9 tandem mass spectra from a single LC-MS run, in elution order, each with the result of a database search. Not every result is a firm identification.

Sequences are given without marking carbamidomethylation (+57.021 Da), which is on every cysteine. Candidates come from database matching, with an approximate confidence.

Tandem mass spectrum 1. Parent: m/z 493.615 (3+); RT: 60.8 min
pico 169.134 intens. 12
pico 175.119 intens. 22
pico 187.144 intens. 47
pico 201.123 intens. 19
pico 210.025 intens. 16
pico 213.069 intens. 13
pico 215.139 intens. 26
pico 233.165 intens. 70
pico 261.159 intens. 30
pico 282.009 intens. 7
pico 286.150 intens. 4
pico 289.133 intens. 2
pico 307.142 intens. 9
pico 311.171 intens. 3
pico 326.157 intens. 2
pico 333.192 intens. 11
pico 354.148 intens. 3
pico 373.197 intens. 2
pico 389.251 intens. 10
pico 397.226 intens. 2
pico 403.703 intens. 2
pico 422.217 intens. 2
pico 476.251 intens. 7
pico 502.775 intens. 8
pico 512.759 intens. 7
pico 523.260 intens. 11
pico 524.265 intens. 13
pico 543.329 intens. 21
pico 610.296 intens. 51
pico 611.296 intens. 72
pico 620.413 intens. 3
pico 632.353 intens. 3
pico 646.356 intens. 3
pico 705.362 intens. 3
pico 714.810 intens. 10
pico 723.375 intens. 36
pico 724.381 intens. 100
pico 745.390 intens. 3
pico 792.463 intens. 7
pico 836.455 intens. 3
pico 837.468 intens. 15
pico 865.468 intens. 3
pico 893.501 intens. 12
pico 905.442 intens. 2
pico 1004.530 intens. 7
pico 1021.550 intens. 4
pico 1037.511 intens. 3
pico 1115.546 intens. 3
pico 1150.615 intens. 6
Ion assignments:
620.413,y5
792.463,y7
893.501,y8
1021.550,y9
1150.615,y10
632.353,y11 2+
215.139,b2
1004.530,y9-NH3
502.775,y9-NH3 2+
187.144,a2
Peptide: ITLEQTGDKFVVK selected as M+1
Certainty: very likely, 85%
Elemental formula: C67H112N16O21 | Source protein: Fatty acid-binding protein, intestinal (FABPI, B5X5J4)

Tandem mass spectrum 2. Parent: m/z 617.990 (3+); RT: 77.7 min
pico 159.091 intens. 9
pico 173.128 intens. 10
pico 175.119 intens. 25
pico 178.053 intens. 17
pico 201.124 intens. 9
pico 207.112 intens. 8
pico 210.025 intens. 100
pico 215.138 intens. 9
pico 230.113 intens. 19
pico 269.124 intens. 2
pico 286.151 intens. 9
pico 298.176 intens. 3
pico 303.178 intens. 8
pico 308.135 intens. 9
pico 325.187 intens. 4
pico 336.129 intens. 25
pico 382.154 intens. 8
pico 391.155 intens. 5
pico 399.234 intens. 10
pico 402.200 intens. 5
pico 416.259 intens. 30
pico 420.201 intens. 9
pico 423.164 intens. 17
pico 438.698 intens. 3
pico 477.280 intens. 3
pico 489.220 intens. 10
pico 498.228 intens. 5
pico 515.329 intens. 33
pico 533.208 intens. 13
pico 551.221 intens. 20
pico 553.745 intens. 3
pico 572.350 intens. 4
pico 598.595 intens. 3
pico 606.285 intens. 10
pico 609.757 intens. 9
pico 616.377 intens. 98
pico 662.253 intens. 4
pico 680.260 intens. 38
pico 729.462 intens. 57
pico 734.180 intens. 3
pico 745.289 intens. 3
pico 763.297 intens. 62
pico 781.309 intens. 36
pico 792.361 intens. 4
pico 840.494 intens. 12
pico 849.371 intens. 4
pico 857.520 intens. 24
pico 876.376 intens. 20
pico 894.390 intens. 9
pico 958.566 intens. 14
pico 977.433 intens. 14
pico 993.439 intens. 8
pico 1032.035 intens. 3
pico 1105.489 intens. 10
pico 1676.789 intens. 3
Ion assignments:
175.119,y1
303.178,y2
416.259,y3
515.329,y4
616.377,y5
729.462,y6
857.520,y7
958.566,y8
336.129,b3
423.164,b4
551.221,b5
680.260,b6
781.309,b7
391.155,b7 2+
894.390,b8
498.228,b9 2+
286.151,y2-NH3
399.234,y3-NH3
840.494,y7-NH3
533.208,b5-H2O
662.253,b6-H2O
763.297,b7-H2O
382.154,b7-H2O 2+
876.376,b8-H2O
438.698,b8-H2O 2+
977.433,b9-H2O
489.220,b9-H2O 2+
1105.489,b10-H2O
553.745,b10-NH3 2+
308.135,a3
173.128,internal-TV-CO
201.124,internal-TV
215.138,internal-TL
230.113,internal-TQ
Peptide: TN[Ammonia-loss]HSQETLTQITVLQR
Certainty: likely, 70%

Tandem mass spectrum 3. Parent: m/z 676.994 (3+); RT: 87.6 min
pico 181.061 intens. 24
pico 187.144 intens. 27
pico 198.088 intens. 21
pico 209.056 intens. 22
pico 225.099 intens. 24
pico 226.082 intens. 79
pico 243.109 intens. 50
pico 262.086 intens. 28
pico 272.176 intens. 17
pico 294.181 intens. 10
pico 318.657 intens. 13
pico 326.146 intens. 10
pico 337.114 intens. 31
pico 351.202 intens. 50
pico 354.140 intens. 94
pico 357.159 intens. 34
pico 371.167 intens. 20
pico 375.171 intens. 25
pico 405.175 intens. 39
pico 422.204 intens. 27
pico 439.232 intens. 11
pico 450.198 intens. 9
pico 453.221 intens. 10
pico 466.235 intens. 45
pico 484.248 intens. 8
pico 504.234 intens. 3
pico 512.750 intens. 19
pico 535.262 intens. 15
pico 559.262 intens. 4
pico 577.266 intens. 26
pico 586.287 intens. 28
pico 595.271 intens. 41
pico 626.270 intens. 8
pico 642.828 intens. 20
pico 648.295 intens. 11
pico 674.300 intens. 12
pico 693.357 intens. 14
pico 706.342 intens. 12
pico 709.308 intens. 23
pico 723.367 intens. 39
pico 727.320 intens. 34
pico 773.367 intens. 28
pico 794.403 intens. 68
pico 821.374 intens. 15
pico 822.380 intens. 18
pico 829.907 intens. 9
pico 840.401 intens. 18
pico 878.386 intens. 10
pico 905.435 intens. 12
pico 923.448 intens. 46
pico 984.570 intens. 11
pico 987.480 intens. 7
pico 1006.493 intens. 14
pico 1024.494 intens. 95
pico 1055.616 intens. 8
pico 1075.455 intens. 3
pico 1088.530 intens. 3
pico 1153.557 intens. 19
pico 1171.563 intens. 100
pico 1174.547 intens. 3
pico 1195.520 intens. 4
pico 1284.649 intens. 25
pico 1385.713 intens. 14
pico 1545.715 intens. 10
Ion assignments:
294.181,y2
351.202,y3
595.271,y5
723.367,y6
794.403,y7
923.448,y8
1024.494,y9
512.750,y9 2+
1171.563,y10
586.287,y10 2+
1284.649,y11
642.828,y11 2+
693.357,y12 2+
1545.715,y13
773.367,y13 2+
829.907,y14 2+
243.109,b2
371.167,b3
484.248,b4
577.266,y5-H2O
706.342,y6-NH3
905.435,y8-H2O
453.221,y8-H2O 2+
1006.493,y9-H2O
504.234,y9-NH3 2+
1153.557,y10-H2O
225.099,b2-H2O
226.082,b2-NH3
354.140,b3-NH3
626.270,b5-H2O
727.320,b6-H2O
840.401,b7-H2O
987.480,b8-H2O
262.086,internal-CT
357.159,internal-ICT-H2O
375.171,internal-ICT
Peptide: QNQICTIFTEAKEDGFK
Certainty: near certain, 99%
Elemental formula: C88H137N23O30S

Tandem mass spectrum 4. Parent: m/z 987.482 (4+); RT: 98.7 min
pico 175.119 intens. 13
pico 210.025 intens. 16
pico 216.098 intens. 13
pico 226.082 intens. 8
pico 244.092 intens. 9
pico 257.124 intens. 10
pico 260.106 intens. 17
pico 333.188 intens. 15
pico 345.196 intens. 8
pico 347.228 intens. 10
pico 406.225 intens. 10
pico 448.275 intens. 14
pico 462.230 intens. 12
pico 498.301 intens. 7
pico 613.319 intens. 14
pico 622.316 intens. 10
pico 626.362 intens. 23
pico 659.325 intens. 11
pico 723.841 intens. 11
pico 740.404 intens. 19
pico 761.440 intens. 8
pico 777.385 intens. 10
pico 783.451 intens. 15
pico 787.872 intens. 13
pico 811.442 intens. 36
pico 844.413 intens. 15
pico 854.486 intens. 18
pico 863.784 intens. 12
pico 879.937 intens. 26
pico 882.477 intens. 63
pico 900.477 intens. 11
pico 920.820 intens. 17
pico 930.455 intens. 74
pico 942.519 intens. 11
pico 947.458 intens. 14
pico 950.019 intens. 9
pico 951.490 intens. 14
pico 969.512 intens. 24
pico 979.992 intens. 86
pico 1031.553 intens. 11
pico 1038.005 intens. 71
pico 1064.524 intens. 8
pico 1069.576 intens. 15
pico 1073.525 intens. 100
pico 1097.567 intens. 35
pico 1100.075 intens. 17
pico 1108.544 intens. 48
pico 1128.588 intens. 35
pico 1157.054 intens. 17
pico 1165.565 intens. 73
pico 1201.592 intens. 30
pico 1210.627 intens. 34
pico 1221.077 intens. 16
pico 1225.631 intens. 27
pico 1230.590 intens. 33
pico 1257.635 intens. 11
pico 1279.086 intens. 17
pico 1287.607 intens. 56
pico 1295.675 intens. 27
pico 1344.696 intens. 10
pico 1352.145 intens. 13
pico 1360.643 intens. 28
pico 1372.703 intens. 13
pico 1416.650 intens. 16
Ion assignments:
175.119,y1
333.188,y3
462.230,y4
947.458,y8
659.325,y11 2+
723.841,y12 2+
787.872,y13 2+
844.413,y14 2+
879.937,y15 2+
930.455,y16 2+
979.992,y17 2+
1108.544,y20 2+
1165.565,y21 2+
777.385,y21 3+
1360.643,y24 2+
498.301,b4
626.362,b5
740.404,b6
811.442,b7
406.225,b7 2+
882.477,b8
969.512,b9
1097.567,b10
1225.631,b11
613.319,b11 2+
1372.703,b12
1064.524,y19-NH3 2+
1157.054,y21-NH3 2+
1221.077,y22-H2O 2+
1352.145,y24-NH3 2+
951.490,b9-H2O
783.451,a7
854.486,a8
1069.576,a10
1344.696,a12
216.098,internal-SQ
226.082,internal-NE-H2O
244.092,internal-NE
257.124,internal-QQ
Peptide: LRDIQNAASQQFNENAADVTALQEQLEAREEESAR selected as M+2
Certainty: near certain, 98%
Elemental formula: C162H262N52O63 | Source protein: Leucine-rich repeat-containing protein DDB_G0290503 isoform X1 (LOC106569441, A0ABM3CUI0)

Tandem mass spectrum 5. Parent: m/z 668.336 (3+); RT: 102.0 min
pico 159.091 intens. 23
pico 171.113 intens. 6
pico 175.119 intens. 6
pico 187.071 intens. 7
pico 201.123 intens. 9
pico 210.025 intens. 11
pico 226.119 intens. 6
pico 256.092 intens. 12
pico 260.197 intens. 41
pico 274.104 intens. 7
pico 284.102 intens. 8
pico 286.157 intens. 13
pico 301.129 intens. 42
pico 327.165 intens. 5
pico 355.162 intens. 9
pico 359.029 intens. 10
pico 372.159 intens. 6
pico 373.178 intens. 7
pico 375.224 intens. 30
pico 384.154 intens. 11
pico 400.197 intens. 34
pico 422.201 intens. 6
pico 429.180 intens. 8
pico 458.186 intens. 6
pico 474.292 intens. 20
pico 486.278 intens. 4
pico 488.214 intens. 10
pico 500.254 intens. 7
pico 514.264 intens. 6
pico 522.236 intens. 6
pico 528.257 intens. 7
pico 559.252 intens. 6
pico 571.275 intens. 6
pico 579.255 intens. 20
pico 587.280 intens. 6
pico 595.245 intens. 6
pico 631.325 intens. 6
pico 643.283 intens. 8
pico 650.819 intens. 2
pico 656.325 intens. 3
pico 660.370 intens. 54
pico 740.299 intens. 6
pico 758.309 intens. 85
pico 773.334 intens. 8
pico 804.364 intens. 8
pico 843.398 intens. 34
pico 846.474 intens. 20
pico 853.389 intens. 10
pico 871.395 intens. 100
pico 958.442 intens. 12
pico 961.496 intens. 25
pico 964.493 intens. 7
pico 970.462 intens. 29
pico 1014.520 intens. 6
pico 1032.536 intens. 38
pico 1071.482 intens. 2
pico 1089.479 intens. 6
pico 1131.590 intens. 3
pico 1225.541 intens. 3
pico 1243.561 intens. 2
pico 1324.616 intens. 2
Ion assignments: none
Peptide: no peptide assigned

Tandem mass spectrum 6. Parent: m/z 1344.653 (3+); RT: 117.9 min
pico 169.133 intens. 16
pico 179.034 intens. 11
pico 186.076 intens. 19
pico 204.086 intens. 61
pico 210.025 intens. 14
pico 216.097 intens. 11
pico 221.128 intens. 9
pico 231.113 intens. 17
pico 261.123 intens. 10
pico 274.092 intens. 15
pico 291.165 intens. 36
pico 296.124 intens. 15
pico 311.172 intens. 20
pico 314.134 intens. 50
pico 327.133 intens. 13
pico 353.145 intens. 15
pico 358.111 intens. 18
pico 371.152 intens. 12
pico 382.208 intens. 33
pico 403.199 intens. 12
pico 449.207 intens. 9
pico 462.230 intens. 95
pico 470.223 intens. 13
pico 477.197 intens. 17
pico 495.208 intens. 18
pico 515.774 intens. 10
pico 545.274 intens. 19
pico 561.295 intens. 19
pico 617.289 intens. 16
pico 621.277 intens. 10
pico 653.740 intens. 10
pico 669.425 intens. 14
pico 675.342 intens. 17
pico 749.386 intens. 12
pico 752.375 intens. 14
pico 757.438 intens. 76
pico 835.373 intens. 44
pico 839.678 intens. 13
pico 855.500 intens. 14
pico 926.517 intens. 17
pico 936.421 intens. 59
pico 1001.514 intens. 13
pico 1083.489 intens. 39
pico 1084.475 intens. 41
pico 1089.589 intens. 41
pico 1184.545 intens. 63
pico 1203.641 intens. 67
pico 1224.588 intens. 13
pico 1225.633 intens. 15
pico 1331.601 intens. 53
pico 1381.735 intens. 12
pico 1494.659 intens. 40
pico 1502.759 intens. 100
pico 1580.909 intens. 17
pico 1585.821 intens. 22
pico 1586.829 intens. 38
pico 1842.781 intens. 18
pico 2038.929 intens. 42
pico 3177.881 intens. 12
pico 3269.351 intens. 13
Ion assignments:
291.165,y3
462.230,y5
561.295,y6
675.342,y7
835.373,y8
936.421,y9
1083.489,y10
1184.545,y11
1331.601,y12
1494.659,y13
1842.781,y17
2038.929,y19
669.425,b6
855.500,b8
926.517,b9
1089.589,b10
1203.641,b11
216.097,internal-TN
296.124,internal-PDT-H2O
311.172,internal-PVGG
314.134,internal-PDT
327.133,internal-YY
382.208,internal-PVGGA
470.223,internal-PDTGV
545.274,internal-PVGGAY
617.289,internal-PDTGVF
Peptide: KVITNIGEAYNPDTGVFTAPVGGAYYFTFTCNVGNSGK selected as M+2
Certainty: very likely, 90%
Elemental formula: C182H269N45O57S

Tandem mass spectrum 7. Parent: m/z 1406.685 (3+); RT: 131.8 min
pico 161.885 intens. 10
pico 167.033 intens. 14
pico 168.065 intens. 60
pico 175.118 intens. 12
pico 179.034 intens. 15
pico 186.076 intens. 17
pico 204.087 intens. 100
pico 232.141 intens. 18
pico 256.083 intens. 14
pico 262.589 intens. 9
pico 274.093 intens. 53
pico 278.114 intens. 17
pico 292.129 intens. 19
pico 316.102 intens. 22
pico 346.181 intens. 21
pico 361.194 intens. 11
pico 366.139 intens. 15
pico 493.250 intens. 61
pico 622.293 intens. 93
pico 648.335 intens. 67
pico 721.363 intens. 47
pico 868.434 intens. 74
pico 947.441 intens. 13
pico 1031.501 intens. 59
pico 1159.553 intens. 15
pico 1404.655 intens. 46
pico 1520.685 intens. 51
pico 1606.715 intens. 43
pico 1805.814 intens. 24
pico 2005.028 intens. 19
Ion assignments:
175.118,y1
232.141,y2
346.181,y3
493.250,y4
622.293,y5
721.363,y6
868.434,y7
1031.501,y8
1159.553,y9
1404.655,y12
1606.715,y14
1805.814,y16
278.114,b2
648.335,b5
2005.028,b17-NH3
292.129,internal-YQ
Peptide: YNEKLPYGNQLALYQILEASTAQSDSGTQYFVEFNGR selected as M+3
Certainty: likely, 80%
Other contenders: YNEKLPYGN[Deamidated]QLALYQILEASTAQSDSGTQYFVEFNGR selected as M+2 - long shot, 5%
Source protein: Kininogen-1 (LOC106613935, A0A1S3T6N2)

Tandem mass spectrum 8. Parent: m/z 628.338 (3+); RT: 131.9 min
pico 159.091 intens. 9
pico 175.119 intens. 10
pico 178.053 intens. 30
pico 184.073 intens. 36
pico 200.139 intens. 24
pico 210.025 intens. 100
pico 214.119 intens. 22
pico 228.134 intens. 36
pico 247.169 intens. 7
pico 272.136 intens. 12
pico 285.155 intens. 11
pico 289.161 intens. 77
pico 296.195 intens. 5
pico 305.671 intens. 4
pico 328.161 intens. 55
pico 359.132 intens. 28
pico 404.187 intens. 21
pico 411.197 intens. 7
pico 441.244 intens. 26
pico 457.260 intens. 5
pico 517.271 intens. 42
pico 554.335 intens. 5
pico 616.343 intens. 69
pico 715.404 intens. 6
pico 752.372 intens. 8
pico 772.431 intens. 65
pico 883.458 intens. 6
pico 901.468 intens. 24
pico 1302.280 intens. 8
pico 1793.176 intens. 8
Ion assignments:
175.119,y1
289.161,y2
404.187,y3
517.271,y4
616.343,y5
715.404,y6
772.431,y7
901.468,y8
214.119,b2
328.161,b3
441.244,b4
554.335,b5
272.136,y2-NH3
883.458,y8-H2O
200.139,internal-IN-CO
228.134,internal-IN
Peptide: [Carbamyl]-GINILNSNLEGVVIDNR
Certainty: very likely, 85%
Elemental formula: C79H135N25O28 | Source protein: Complement component C8 beta chain (c8b, A0A1S3R506)

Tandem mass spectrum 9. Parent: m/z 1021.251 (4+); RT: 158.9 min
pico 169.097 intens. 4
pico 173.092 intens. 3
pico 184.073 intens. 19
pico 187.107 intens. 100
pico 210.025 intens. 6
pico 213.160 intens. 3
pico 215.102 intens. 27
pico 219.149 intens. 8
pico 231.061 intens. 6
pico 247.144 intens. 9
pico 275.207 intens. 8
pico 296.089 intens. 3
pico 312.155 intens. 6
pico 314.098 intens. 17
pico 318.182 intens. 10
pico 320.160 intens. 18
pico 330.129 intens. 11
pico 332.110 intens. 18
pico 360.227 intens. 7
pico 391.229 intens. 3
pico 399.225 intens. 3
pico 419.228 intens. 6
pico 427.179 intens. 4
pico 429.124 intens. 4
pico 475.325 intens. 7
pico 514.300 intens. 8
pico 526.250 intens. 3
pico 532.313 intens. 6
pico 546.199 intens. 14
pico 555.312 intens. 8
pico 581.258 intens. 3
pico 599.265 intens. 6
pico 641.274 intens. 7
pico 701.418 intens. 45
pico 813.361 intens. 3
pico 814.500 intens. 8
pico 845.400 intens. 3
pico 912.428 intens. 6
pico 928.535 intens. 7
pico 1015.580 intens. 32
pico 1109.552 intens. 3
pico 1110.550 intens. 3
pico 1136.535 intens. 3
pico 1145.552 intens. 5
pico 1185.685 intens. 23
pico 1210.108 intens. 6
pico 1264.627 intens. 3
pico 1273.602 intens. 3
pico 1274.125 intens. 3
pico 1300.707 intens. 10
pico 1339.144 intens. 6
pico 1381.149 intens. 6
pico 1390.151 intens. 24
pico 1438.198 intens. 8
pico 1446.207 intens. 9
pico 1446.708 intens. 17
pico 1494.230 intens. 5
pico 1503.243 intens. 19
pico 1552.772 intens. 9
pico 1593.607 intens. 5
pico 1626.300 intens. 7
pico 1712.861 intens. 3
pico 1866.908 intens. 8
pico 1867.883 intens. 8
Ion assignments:
275.207,y2
475.325,y4
701.418,y6
814.500,y7
928.535,y8
1015.580,y9
1185.685,y11
1300.707,y12
1867.883,y16
1145.552,y20 2+
1390.151,y24 2+
1446.708,y25 2+
1503.243,y26 2+
1552.772,y27 2+
1626.300,y28 2+
215.102,b2
330.129,b3
546.199,b5
1136.535,y20-H2O 2+
1381.149,y24-H2O 2+
1438.198,y25-NH3 2+
1494.230,y26-H2O 2+
641.274,b6-H2O
813.361,b8-H2O
187.107,a2
173.092,internal-TA
213.160,internal-VL
219.149,internal-FV-CO
231.061,internal-DD
247.144,internal-FV
314.098,internal-DDT-H2O
318.182,internal-AFV
320.160,internal-TAF
332.110,internal-DDT
360.227,internal-FVL
419.228,internal-TAFV
555.312,internal-PESIK
Peptide: DVDDTLTAFVLITMQEAHTICEN[Deamidated]YDGISNLPESIKK
Certainty: likely, 75%
Other contenders: DVDDTLTAFVLITMQ[Deamidated]EAHTICENYDGISNLPESIKK - long shot, 10%; DVDDTLTAFVLITMQEAHTICENYDGISNLPESIKK selected as M+1 - long shot, 5%
Source protein: Complement C3 isoform X1 (LOC106564830, A0A1S3L7F1)

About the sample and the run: Sample species: Salmo salar. Sample conditions: material: blood plasma. For digestion, trypsin was used. The experiment used Q Exactive as its mass spectrometer.